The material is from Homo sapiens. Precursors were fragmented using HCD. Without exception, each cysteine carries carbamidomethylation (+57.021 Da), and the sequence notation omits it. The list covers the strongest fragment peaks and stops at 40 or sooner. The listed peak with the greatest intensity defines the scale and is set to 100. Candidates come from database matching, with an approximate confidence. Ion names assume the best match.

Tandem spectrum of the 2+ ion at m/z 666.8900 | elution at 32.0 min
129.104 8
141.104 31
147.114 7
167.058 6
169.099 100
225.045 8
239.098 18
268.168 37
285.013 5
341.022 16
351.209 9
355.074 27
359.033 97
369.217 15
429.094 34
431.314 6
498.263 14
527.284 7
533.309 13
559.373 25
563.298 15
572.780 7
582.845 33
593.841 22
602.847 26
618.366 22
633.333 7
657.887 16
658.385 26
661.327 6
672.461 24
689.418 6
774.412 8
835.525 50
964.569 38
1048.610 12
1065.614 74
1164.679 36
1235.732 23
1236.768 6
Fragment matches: {"129.104": "y1-H2O", "141.104": "a2", "147.114": "y1", "169.099": "b2", "268.168": "b3", "351.209": "b4-H2O", "369.217": "b4", "431.314": "y3", "498.263": "b5", "533.309": "y8 2+", "559.373": "y4", "582.845": "y9 2+", "593.841": "b10 2+", "618.366": "y10 2+", "633.333": "a6", "657.887": "prec-H2O 2+", "658.385": "prec-NH3 2+", "661.327": "b6", "672.461": "y5", "774.412": "b7", "835.525": "y6", "964.569": "y7", "1065.614": "y8", "1164.679": "y9", "1235.732": "y10"}
Match: PAVTEYIQRKK (confidence 99%)
PTMs: none; Monoisotopic mass: 1331.7561 Da; Explained intensity: 69%; Cleavages seen: 9 of 10; Protein: Fructose-1,6-bisphosphatase 1 (FBP1, P09467); Residues: 222-232; Observed mass: 1331.765 Da; Order taken from the database: R9-K10